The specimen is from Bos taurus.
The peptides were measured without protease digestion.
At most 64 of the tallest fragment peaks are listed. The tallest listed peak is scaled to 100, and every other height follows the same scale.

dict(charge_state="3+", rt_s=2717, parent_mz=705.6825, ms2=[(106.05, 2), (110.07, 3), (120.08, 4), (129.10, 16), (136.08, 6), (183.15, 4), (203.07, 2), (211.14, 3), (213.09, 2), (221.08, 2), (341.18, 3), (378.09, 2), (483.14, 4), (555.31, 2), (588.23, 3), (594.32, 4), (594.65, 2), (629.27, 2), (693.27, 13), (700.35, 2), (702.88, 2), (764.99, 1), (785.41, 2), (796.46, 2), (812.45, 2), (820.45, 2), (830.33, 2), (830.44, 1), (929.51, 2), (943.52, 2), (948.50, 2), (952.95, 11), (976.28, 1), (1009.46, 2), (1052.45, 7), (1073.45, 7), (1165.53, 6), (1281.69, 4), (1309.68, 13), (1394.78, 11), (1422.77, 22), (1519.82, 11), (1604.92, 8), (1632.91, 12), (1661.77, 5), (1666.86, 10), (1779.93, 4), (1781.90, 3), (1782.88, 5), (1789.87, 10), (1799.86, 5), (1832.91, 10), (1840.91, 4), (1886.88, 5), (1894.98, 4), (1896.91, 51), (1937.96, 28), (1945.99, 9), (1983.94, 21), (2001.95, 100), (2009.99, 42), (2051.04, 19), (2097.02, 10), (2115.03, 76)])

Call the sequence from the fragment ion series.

Taking the precursor at m/z 705.6825 with its charge of 3+, we get a neutral mass of 2114.026 Da.

With water plus a proton (19.018) as the starting point, the y ladder from the C-terminus reads:
y1 106.05: +87.03 = S
y2 221.08: +115.03 = D
y4 483.14: +262.06 = a gap that could be D + M(+15.99)
y6 693.27: +210.13 = a gap that could be L/I + P
y7 830.33: +137.06 = H
y9 1073.45: +243.12 = a gap that could be D + K, or G + W, or R + S
y ion 1661.77: +588.32 = an unassigned stretch
y ion 1789.87: +128.10 = K
y ion 2001.95: +212.08 = a gap that could be D + P
Step from the last y ion to MH+: 113.08 = L/I

Start at 1.007 (a proton) and follow the b series from the N-terminus:
b2 211.14: +210.13 = a gap that could be L/I + P
b ion 555.31: +344.17 = an unassigned stretch
b ion 796.46: +241.15 = a gap that could be L/I + Q
b ion 943.52: +147.06 = F
b ion 1422.77: +479.25 = an unassigned stretch
b ion 1519.82: +97.05 = P
b ion 1632.91: +113.09 = L/I
b ion 1779.93: +147.02 = M(+15.99)
b ion 2009.99: +230.06 = a mass that would fit D + D
From the last b ion to the whole peptide (MH+, less water): 87.03 = S

Given the precursor mass, the b ion at 211.14 and the y ion at 2001.95 break bonds that are 97.05 apart: P
Given the precursor mass, the b ion at 211.14 and the y ion at 1789.87 break bonds that are 115.03 apart: D
Given the precursor mass, the b ion at 555.31 and the y ion at 1661.77 break bonds that are 101.04 apart: T
Given the precursor mass, the b ion at 943.52 and the y ion at 1073.45 break bonds that are 99.07 apart: V
Given the precursor mass, the b ion at 1779.93 and the y ion at 221.08 break bonds that are 115.03 apart: D

Partial sequence: LPDKT<241.15>FV<243.12>HPLM[Oxidation]DDS. Any L could be I.

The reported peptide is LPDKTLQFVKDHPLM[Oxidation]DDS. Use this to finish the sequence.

241.15 Da is LQ, whose residues add up to 241.143.
243.12 Da is KD, whose residues add up to 243.122.
Calculated mass 2114.035 Da; observed 2114.026 Da.

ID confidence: high
Annotated peaks:
106.05: y1
110.07: immonium H
120.08: immonium F
183.15: a2
203.07: y2-H2O
211.14: b2
213.09: PD internal
221.08: y2
341.18: PDK internal
378.09: M[Oxidation]DD internal
483.14: y4
555.31: b5
588.23: PLM[Oxidation]DD internal
629.27: y6-CH4SO
693.27: y6
702.88: b12-H2O²⁺
796.46: b7
830.33: y7
943.52: b8
952.95: y16²⁺
1009.46: y9-CH4SO
1073.45: y9
1394.78: a12
1422.77: b12
1519.82: b13
1604.92: a14
1632.91: b14
1661.77: y14
1779.93: b15
1789.87: y15
1840.91: y16-CH4SO
1886.88: y16-H2O
1894.98: b16
1937.96: y17-CH4SO
1945.99: b17-CH4SO
1983.94: y17-H2O
2001.95: y17
2009.99: b17
2115.03: prec